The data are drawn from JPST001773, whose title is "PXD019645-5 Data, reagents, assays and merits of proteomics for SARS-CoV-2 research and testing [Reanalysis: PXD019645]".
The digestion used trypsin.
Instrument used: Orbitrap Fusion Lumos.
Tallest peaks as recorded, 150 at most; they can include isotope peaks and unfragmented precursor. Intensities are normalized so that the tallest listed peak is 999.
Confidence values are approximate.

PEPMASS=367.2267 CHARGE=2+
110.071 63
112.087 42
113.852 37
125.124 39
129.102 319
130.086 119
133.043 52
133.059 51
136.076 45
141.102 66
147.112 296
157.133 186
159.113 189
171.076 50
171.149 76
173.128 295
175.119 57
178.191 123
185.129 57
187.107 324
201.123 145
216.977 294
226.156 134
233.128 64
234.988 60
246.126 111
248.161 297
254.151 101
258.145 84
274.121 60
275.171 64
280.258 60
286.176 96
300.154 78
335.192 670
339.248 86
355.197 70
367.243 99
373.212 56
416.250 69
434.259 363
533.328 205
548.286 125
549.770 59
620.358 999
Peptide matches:
1. ISVVSTK (almost certain)
Formula: C32H60N8O11; Calculated mass: 732.4382 Da; Error: +0.9 ppm; Matched intensity: 63%; Bonds covered: 6 of 6; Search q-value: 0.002; Precursor neutral mass: 732.439 Da
Identified fragments: {"129.102": "y1-H2O", "130.086": "y1-NH3", "147.112": "y1", "159.113": "int. SV-CO", "173.128": "a2", "187.107": "int. SV", "201.123": "b2", "248.161": "y2", "286.176": "int. SVV", "335.192": "y3", "416.250": "y4-H2O", "434.259": "y4", "533.328": "y5", "620.358": "y6"}